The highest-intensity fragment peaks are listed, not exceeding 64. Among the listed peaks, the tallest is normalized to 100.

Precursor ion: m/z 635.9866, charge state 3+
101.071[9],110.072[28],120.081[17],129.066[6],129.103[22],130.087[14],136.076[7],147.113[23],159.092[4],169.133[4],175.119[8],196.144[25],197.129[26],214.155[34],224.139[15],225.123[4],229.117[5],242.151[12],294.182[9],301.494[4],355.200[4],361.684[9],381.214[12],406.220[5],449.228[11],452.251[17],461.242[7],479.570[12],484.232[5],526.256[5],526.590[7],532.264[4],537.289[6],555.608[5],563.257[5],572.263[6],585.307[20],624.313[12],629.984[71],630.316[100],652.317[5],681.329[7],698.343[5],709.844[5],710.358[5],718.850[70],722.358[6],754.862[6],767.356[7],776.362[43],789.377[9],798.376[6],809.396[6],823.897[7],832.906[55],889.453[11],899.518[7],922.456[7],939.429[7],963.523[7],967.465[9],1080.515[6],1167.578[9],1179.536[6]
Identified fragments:
mz,ion
101.071,a1
110.072,immonium H
120.081,immonium F
129.103,y1-H2O
130.087,y1-NH3
147.113,y1
214.155,a2
224.139,b2-H2O
225.123,b2-NH3
229.117,internal ID
242.151,b2
294.182,y2
355.200,b6-H2O^2
361.684,y6^2
381.214,y3
452.251,b4-H2O
461.242,b8-H2O^2
484.232,y9^2
555.608,y15^3
585.307,y5
629.984,p-H2O^3
630.316,p-NH3^3
652.317,b12-H2O^2
681.329,b13-NH3^2
709.844,y13-H2O^2
718.850,y13^2
722.358,y6
754.862,b14-NH3^2
767.356,y14-H2O^2
776.362,y14^2
798.376,b15-NH3^2
809.396,y7
823.897,y15-H2O^2
832.906,y15^2
889.453,y16^2
922.456,b8-NH3
967.465,y9
1167.578,b11-NH3
1179.536,y11
Shortlist:
  QLIDTRPDSASHGFSFK	firm, 99%
PTMs: none | Formula: C84H128N24O27 | Monoisotopic mass: 1904.9381 Da | Share of listed intensity explained: 78% | Bond coverage: 12 of 16 | Residues whose order the peaks leave open: T5-R6, P7-D8, S9-A10, G13-F14

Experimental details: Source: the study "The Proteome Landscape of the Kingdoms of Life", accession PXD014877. The sample: organism: Gallus gallus; fraction: high-pH fraction 7. Proteins were proteolysed with trypsin. Mass spectrometer Q Exactive, fragmentation HCD.